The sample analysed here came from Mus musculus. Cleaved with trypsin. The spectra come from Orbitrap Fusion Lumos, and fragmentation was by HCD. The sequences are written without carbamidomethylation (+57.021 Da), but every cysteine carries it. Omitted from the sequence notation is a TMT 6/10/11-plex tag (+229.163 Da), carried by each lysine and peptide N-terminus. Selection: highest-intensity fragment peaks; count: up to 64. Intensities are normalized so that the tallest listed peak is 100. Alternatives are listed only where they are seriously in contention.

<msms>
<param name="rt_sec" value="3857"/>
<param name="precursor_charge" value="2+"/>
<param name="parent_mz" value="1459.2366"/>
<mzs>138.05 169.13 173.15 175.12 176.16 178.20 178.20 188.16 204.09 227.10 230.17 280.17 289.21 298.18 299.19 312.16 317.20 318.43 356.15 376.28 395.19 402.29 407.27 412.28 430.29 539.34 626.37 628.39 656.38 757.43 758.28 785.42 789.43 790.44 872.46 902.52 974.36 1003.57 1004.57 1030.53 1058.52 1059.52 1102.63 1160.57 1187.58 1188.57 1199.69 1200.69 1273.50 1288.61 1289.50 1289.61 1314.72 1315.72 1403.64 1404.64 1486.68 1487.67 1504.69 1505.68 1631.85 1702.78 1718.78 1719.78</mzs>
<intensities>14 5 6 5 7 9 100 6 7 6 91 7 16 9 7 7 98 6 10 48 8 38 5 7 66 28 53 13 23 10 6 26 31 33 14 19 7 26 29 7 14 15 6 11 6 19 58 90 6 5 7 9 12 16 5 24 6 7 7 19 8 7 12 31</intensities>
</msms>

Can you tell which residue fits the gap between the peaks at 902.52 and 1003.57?
Subtraction gives 101.05, which matches the residue mass of threonine (T) (101.05).

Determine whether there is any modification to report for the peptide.
No modification to report.

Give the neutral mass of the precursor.
Multiplying (m/z − 1.00728) by 2 gives a neutral mass of 2916.459 Da.

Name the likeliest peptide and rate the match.
SLPEESGEETDTVDPVTLYSYK
Estimated confidence: 99%
Could also be: none close

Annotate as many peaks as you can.
- b1, 317.20
- tag ion, 230.17
- b2, 430.29
- y8, 1199.69
- y3, 626.37
- y1, 376.28
- a2, 402.29
- y4, 789.43
- y6 13C, 1004.57
- y2, 539.34
- y6, 1003.57
- b5, 785.42
- b4, 656.38
- y5, 902.52
- a1, 289.21
- y9 13C, 1315.72
- b8 13C, 1059.52
- b8, 1058.52
- b6, 872.46
- a4, 628.39
- y9, 1314.72
- b14, 1718.78
- a5, 757.43
- int(PEE), 356.15
- int(PVT), 298.18
- int(PVT-18), 280.17
- int(VDP), 312.16
- a8, 1030.53
- b12, 1504.69
- b2-18, 412.28
- y7, 1102.63
- int(PE), 227.10
- b12-18, 1486.68
- b10, 1288.61
- b11, 1403.64

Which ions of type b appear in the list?
b1, b2, b4, b5, b6, b8, b10, b11, b12 and b14.

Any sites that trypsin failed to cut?
Missed sites: 0.